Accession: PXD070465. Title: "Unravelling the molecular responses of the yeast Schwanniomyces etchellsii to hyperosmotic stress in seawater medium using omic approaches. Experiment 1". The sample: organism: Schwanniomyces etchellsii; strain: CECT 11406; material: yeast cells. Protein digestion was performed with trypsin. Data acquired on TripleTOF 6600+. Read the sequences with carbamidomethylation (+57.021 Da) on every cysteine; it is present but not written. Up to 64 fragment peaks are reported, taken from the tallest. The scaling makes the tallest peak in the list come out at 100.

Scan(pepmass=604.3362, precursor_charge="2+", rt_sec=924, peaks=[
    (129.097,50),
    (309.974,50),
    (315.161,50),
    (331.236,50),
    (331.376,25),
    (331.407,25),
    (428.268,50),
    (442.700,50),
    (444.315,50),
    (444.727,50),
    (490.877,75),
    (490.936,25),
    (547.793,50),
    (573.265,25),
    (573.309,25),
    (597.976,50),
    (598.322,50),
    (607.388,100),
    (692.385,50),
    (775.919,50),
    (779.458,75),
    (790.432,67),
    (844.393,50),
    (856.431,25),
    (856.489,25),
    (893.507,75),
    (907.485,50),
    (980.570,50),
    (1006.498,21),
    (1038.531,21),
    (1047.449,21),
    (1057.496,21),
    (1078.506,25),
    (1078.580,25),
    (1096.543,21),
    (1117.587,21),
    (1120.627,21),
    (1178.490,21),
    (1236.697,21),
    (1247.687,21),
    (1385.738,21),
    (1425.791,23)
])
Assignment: LNSNATYIIAK, confident, 98%
Calculated monoisotopic mass: 1206.6608 Da | Mass error: -2.5 ppm | Bond coverage: 6 of 10 | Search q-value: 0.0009 | Neutral mass: 1206.658 Da
Labelled peaks:
b3 315.161
y3 331.236
y4 444.315
y10^2 547.793
y5 607.388
y7 779.458
y8 893.507